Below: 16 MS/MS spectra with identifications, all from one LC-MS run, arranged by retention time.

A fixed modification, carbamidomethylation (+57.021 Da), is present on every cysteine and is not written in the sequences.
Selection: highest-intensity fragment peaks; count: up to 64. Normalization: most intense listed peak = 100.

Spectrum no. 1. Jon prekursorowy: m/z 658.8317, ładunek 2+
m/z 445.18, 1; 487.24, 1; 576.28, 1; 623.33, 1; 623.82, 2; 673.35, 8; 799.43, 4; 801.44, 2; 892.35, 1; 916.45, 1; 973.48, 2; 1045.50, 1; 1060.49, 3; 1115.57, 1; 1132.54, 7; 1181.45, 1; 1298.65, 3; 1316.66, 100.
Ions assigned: 576.28 is y4+; 673.35 is y5+; 801.44 is y6+; 916.45 is y7+; 1045.50 is y8+; 1132.54 is y9+; 1316.66 is precursor+
Best hit: ALSEDKPQSWR
Posterior probability: 90%

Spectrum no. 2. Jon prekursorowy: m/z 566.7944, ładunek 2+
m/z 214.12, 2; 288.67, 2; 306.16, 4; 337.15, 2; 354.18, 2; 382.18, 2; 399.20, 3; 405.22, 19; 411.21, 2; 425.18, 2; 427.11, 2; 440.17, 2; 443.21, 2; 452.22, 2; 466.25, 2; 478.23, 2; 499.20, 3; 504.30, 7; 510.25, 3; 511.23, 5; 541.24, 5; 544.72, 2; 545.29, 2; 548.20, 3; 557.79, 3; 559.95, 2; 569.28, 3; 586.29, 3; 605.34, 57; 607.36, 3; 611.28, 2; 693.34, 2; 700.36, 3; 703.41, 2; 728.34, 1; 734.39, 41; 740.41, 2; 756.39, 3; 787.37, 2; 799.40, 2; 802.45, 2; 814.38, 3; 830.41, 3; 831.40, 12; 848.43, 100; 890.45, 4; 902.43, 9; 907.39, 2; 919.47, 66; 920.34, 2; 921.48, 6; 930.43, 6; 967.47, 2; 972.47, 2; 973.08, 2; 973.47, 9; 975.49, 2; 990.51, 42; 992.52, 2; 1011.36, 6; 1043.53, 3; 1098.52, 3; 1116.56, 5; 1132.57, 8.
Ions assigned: 306.16 is y2+; 405.22 is y3+; 504.30 is y4+; 605.34 is y5+; 734.39 is y6+; 848.43 is y7+; 919.47 is y8+; 990.51 is y9+; 214.12 is b3+; 399.20 is b5+; 831.40 is y7-NH3+; 902.43 is y8-NH3+; 1043.53 is y10-H2O+; 382.18 is b5-NH3+; 511.23 is b6-NH3+; 611.28 is b7-H2O+; 557.79 is precursor-H2O++
Best hit: AAAANETVVMR
Posterior probability: 99%

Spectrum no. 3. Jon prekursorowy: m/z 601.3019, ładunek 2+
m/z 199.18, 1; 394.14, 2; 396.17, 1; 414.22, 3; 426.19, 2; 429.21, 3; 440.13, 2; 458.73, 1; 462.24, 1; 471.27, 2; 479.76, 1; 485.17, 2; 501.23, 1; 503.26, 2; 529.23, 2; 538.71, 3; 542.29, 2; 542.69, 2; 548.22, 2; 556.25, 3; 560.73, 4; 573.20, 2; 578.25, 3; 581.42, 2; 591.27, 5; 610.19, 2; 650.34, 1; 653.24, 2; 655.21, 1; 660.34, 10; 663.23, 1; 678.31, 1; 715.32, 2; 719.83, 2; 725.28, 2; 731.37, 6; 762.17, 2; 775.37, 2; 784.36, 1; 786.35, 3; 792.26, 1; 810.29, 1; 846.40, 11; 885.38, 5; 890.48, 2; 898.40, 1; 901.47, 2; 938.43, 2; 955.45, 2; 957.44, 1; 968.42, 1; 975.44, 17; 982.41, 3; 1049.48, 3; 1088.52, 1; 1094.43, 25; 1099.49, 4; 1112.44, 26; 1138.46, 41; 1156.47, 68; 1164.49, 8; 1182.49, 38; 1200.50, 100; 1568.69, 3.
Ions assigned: 660.34 is y6+; 731.37 is y7+; 846.40 is y8+; 975.44 is y9+; 1088.52 is y10+; 542.29 is b5+; 957.44 is y9-H2O+; 199.18 is a2+
Best hit: IIEDAPDTATR
Posterior probability: 90%

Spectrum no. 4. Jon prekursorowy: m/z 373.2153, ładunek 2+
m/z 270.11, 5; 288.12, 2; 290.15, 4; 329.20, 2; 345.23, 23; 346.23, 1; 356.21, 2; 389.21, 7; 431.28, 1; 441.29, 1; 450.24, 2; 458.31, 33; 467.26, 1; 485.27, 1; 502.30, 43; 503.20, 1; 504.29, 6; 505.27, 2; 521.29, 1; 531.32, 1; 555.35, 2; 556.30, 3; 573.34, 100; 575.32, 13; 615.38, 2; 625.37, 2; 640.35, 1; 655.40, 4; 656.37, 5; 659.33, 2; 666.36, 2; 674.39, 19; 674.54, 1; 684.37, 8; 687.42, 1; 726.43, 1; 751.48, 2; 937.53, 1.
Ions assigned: 345.23 is y3+; 458.31 is y4+; 573.34 is y5+; 674.39 is y6+; 288.12 is b3+; 441.29 is y4-NH3+; 556.30 is y5-NH3+; 656.37 is y6-H2O+; 270.11 is b3-H2O+
Best hit: ATDILGR
Posterior probability: 98%

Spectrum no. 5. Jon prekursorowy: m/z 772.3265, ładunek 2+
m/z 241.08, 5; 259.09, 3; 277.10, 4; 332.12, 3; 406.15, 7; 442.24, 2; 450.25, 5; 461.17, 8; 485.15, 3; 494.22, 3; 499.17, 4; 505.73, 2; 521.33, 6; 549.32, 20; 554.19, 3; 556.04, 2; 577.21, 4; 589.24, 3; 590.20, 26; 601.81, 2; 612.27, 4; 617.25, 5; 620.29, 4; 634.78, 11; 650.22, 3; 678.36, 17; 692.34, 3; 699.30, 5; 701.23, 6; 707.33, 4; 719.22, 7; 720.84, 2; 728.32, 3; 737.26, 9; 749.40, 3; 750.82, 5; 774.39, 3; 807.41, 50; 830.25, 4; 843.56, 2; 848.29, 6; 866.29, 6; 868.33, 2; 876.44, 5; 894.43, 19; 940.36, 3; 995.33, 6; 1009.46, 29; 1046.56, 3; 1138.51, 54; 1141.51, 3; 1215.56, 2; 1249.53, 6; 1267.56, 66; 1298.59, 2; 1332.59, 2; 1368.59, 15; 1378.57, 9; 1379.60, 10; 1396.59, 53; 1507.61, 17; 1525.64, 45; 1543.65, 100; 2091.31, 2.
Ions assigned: 277.10 is y2+; 650.22 is y5+; 737.26 is y6+; 866.29 is y7+; 995.33 is y8+; 450.25 is b4+; 549.32 is b5+; 678.36 is b6+; 807.41 is b7+; 894.43 is b8+; 1009.46 is b9+; 1138.51 is b10+; 1267.56 is b11+; 1396.59 is b12+; 259.09 is y2-H2O+; 848.29 is y7-H2O+; 1249.53 is b11-H2O+; 1378.57 is b12-H2O+; 1368.59 is a12+; 1543.65 is precursor+
Best hit: VHVNVEESDEEEE
Posterior probability: 99%

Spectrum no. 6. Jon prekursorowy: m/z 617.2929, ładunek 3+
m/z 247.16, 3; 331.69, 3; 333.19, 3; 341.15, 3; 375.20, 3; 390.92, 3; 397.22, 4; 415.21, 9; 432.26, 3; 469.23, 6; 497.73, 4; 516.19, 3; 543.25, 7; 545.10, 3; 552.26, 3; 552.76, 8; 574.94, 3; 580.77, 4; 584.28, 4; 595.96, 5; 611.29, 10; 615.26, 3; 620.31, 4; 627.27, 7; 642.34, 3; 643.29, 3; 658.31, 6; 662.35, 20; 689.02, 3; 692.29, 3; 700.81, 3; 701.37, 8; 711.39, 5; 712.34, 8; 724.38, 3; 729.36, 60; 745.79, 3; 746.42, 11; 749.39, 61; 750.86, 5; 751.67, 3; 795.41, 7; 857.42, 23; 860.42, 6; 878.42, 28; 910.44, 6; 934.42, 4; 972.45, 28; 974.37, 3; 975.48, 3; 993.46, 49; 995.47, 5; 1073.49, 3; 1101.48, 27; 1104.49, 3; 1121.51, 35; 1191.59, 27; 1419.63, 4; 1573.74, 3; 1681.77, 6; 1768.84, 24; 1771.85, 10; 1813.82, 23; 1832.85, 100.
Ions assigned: 333.19 is y2+; 432.26 is y3+; 662.35 is y5+; 749.39 is y6+; 375.20 is y6++; 878.42 is y7+; 993.46 is y8+; 1121.51 is y9+; 658.31 is b6+; 729.36 is b7+; 857.42 is b8+; 972.45 is b9+; 1101.48 is b10+; 860.42 is y7-H2O+; 1104.49 is y9-NH3+; 552.26 is y9-H2O++; 584.28 is b5-NH3+; 712.34 is b7-NH3+; 700.81 is b13-H2O++; 701.37 is a7+; 1073.49 is a10+; 595.96 is precursor-CH4SO+++; 611.29 is precursor-H2O+++; 341.15 is int(PDGA)
Best hit: M[+15.9949]LKPDGAQDESTEVWK
Posterior probability: 99%

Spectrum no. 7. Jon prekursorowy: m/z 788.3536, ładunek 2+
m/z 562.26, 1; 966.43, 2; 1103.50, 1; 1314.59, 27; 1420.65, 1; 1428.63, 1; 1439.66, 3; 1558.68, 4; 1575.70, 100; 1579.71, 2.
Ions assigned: 562.26 is y5+; 966.43 is y8+; 1103.50 is y9+; 1314.59 is y12+; 1428.63 is y13+; 1420.65 is b13+; 1575.70 is precursor+
Best hit: FNPGGHFQEVSGYH
Posterior probability: 90%

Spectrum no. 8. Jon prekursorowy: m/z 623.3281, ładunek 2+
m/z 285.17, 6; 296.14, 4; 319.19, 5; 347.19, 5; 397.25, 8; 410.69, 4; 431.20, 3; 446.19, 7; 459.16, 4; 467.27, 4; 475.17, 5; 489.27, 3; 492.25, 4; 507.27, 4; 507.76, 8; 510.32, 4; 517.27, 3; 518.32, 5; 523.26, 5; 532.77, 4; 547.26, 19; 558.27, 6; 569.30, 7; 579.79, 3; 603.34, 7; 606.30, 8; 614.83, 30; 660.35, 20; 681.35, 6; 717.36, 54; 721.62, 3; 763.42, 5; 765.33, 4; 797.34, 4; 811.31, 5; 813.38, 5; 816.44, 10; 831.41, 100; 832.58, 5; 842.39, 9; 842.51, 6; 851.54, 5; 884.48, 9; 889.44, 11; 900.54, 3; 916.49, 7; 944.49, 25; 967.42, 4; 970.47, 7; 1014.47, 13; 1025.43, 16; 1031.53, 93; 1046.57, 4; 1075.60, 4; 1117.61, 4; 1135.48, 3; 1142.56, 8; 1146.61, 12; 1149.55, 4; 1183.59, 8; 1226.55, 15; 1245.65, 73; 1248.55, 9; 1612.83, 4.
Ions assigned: 547.26 is y5+; 660.35 is y6+; 717.36 is y7+; 831.41 is y8+; 944.49 is y9+; 1031.53 is y10+; 397.25 is b4-H2O+; 569.30 is b6-NH3+; 1245.65 is precursor+
Best hit: TLSINGINNSGR
Posterior probability: 99%

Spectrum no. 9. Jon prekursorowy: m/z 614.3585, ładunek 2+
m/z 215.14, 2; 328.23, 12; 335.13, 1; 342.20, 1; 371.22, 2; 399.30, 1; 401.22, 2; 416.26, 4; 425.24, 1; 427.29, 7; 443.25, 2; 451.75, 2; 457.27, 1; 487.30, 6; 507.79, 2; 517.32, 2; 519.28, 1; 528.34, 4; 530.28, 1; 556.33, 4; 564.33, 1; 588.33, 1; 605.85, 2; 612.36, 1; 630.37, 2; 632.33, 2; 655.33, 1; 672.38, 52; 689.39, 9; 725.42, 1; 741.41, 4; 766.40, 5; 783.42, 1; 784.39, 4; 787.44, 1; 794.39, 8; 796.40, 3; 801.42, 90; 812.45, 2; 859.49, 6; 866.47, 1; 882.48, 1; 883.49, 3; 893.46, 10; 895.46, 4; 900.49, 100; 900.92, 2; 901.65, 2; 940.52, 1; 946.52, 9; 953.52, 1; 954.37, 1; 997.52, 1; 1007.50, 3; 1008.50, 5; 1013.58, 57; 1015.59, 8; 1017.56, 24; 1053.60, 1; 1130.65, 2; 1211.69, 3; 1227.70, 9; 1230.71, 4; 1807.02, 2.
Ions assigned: 416.26 is y3+; 487.30 is y4+; 672.38 is y6+; 801.42 is y7+; 401.22 is y7++; 900.49 is y8+; 1013.58 is y9+; 215.14 is b2+; 328.23 is b3+; 427.29 is b4+; 556.33 is b5+; 741.41 is b7+; 812.45 is b8+; 940.52 is b9+; 1053.60 is b10+; 783.42 is y7-H2O+; 784.39 is y7-NH3+; 882.48 is y8-H2O+; 399.30 is a4+; 528.34 is a5+; 605.85 is precursor-NH3++; 342.20 is int(IVE)
Best hit: TLIVEGQAQLR
Posterior probability: 99%

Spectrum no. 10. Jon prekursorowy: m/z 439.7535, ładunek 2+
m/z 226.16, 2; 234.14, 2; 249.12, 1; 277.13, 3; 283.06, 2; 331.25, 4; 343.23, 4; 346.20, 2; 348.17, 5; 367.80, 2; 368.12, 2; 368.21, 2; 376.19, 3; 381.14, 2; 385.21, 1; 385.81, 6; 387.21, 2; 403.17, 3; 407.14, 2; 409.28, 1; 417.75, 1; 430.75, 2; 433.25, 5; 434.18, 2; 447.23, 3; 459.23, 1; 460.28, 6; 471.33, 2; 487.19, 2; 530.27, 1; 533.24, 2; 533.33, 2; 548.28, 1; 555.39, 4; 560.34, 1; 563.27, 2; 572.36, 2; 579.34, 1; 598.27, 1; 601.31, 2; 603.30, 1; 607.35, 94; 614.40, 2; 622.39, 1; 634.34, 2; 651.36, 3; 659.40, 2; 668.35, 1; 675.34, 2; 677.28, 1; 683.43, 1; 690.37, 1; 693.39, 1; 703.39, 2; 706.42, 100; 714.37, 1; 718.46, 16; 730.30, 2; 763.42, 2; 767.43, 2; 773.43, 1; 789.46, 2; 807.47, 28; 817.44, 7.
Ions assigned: 460.28 is y4+; 607.35 is y5+; 706.42 is y6+; 807.47 is y7+; 548.28 is b5+; 530.27 is b5-H2O+; 430.75 is precursor-H2O++; 376.19 is int(VFE); 447.23 is int(VFEA)
Best hit: ATVFEALK
Posterior probability: 99%

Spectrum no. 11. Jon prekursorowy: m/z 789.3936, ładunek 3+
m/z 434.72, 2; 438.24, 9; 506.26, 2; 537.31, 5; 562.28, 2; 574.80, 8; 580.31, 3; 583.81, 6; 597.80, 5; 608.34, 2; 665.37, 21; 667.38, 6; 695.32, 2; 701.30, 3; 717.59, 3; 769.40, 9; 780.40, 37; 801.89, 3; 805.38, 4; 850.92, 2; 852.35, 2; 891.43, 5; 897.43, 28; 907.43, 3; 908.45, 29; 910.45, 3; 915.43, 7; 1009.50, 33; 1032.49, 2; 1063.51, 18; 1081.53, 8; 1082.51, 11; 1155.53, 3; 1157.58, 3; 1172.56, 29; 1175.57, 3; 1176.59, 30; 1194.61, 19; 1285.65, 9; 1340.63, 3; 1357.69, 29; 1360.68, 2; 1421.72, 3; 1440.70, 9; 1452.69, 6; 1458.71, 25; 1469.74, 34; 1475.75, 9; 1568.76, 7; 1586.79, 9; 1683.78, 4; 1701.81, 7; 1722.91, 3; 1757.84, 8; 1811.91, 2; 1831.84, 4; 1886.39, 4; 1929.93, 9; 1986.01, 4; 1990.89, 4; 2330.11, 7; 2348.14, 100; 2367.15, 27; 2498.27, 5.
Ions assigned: 438.24 is y4+; 537.31 is y5+; 608.34 is y6+; 665.37 is y7+; 780.40 is y8+; 908.45 is y9+; 1009.50 is y10+; 1172.56 is y11+; 1285.65 is y12+; 1469.74 is y14+; 580.31 is b5+; 897.43 is b8+; 1081.53 is b10+; 1194.61 is b11+; 597.80 is b11++; 1357.69 is b12+; 1458.71 is b13+; 1586.79 is b14+; 1701.81 is b15+; 915.43 is b17++; 891.43 is y9-NH3+; 1155.53 is y11-NH3+; 1452.69 is y14-NH3+; 1063.51 is b10-H2O+; 1176.59 is b11-H2O+; 1440.70 is b13-H2O+; 1568.76 is b14-H2O+; 1683.78 is b15-H2O+
Best hit: VTEHLSTEPSLYTQDGAVGSFK
Posterior probability: 99%

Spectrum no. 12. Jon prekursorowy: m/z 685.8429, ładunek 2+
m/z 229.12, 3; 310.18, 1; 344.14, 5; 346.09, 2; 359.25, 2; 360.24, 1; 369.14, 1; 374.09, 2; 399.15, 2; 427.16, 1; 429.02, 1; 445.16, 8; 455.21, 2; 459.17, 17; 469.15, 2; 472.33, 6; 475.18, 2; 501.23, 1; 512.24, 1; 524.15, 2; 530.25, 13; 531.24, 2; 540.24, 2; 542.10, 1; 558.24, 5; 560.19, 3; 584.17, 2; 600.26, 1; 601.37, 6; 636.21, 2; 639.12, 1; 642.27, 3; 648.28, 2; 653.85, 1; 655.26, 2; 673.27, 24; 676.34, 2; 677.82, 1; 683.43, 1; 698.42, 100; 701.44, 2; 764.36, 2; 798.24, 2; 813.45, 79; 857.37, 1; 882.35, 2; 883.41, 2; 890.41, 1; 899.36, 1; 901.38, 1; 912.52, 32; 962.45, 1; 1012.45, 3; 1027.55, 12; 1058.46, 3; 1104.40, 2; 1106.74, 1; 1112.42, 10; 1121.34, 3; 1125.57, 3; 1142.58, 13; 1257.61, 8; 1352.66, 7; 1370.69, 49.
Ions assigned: 359.25 is y3+; 472.33 is y4+; 601.37 is y5+; 698.42 is y6+; 813.45 is y7+; 912.52 is y8+; 1027.55 is y9+; 1142.58 is y10+; 1257.61 is y11+; 229.12 is b2+; 344.14 is b3+; 459.17 is b4+; 558.24 is b5+; 673.27 is b6+; 899.36 is b8+; 1012.45 is b9+; 540.24 is b5-H2O+; 655.26 is b6-H2O+; 530.25 is a5+; 1370.69 is precursor+; 346.09 is int(DDD); 445.16 is int(DDDV); 455.21 is int(DPEL)
Best hit: LDDDVDPELIAR
Posterior probability: 99%

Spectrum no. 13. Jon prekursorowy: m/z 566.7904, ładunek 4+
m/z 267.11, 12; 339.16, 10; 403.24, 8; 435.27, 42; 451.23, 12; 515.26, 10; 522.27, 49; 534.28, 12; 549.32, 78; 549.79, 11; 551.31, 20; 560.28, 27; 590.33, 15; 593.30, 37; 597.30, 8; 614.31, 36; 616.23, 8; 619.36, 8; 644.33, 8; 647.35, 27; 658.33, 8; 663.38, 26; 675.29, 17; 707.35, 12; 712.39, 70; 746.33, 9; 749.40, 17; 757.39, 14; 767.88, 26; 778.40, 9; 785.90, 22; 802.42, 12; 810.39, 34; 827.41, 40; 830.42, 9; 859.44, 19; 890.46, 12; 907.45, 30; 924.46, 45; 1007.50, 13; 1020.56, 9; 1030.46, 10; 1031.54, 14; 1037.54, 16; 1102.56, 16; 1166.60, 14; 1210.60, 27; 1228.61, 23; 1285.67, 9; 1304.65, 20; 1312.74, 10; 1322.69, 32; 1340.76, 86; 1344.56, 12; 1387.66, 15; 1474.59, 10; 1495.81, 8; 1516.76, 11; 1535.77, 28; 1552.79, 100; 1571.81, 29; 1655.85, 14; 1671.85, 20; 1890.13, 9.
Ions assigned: 435.27 is y3+; 549.32 is y4+; 712.39 is y5+; 827.41 is y6+; 924.46 is y7+; 1037.54 is y8+; 1166.60 is y9+; 757.39 is y12++; 785.90 is y13++; 1671.85 is y14+; 907.45 is y16++; 267.11 is b2+; 451.23 is b4+; 522.27 is b5+; 593.30 is b6+; 549.79 is b11++; 614.31 is b12++; 1552.79 is b15+; 810.39 is y6-NH3+; 830.42 is b9-H2O+; 1322.69 is b13-H2O+; 767.88 is b15-H2O++; 590.33 is int(PIHEL)
Best hit: EHALAATGPIHELPDYNFIR
Posterior probability: 99%

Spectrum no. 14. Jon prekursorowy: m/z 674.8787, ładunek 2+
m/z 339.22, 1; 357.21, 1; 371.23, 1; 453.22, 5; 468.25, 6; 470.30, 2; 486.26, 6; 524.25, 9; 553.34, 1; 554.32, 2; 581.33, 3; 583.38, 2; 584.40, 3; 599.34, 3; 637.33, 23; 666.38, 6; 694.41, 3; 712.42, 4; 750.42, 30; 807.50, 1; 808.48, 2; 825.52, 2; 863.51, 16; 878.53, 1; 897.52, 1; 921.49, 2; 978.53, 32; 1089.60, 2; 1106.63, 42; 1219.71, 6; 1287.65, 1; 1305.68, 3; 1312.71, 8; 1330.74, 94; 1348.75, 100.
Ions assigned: 453.22 is y3+; 524.25 is y4+; 637.33 is y5+; 750.42 is y6+; 863.51 is y7+; 978.53 is y8+; 1106.63 is y9+; 1219.71 is y10+; 371.23 is b3+; 486.26 is b4+; 599.34 is b5+; 712.42 is b6+; 825.52 is b7+; 1089.60 is y9-NH3+; 468.25 is b4-H2O+; 581.33 is b5-H2O+; 694.41 is b6-H2O+; 807.50 is b7-H2O+; 808.48 is b7-NH3+; 878.53 is b8-H2O+; 666.38 is precursor-NH3++; 1348.75 is precursor+; 357.21 is int(IKD); 470.30 is int(IKDI)
Best hit: EIKDILLAYDR
Posterior probability: 99%

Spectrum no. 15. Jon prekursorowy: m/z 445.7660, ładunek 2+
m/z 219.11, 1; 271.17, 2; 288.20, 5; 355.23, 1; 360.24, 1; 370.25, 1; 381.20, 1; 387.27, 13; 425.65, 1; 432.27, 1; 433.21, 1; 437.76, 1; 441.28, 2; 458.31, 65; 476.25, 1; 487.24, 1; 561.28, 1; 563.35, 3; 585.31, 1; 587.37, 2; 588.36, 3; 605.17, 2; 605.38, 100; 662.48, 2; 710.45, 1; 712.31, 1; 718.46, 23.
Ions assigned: 288.20 is y2+; 387.27 is y3+; 458.31 is y4+; 605.38 is y5+; 718.46 is y6+; 433.21 is b4+; 271.17 is y2-NH3+; 370.25 is y3-NH3+; 441.28 is y4-NH3+; 588.36 is y5-NH3+; 585.31 is b6-H2O+; 219.11 is int(FA)
Best hit: GDLFAVLR
Posterior probability: 90%

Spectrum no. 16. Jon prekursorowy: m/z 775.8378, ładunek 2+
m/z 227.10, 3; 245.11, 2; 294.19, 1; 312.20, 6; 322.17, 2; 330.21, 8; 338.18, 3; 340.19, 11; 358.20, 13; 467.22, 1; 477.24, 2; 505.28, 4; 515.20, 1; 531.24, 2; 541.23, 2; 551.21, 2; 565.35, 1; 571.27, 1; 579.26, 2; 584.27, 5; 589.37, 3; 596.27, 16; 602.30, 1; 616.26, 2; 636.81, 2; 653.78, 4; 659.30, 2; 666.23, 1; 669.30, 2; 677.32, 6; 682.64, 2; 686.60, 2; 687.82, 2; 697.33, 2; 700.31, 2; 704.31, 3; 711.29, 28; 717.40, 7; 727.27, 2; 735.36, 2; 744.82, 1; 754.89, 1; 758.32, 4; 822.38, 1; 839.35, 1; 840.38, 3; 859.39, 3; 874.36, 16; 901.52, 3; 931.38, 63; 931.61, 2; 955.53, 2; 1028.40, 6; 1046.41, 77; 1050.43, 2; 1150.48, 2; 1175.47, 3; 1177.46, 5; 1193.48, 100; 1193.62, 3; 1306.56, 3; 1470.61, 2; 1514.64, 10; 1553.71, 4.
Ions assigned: 338.18 is y2+; 596.27 is y4+; 711.29 is y5+; 874.36 is y6+; 931.38 is y7+; 1046.41 is y8+; 1193.48 is y9+; 1306.56 is y10+; 653.78 is y10++; 704.31 is y11++; 358.20 is b3+; 677.32 is b6+; 840.38 is b7+; 1028.40 is y8-H2O+; 515.20 is y8-NH3++; 1175.47 is y9-H2O+; 227.10 is b2-H2O+; 340.19 is b3-H2O+; 330.21 is a3+; 477.24 is int(TIFD)
Best hit: [+42.0106]-TTIFDGYDEEYR
Posterior probability: 99%

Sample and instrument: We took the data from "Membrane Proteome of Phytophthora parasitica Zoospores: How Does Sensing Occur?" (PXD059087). Organism(s): Phytophthora nicotianae. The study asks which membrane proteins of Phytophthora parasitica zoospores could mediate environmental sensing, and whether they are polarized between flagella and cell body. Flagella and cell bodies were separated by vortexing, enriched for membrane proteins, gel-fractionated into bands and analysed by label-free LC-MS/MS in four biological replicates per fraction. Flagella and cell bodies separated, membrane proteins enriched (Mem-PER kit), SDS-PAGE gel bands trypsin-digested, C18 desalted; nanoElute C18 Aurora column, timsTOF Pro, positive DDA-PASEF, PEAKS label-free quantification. Experimental condition: material: zoospore flagella membrane fraction; time: zoospore stage; medium: V8 liquid medium, then 2% water agar for 7 days, zoospores released in water; extract: membrane-enriched (Mem-PER), SDS-PAGE gel band in-gel tryptic digest. The sample was digested using trypsin. Mass spectrometer: timsTOF Pro.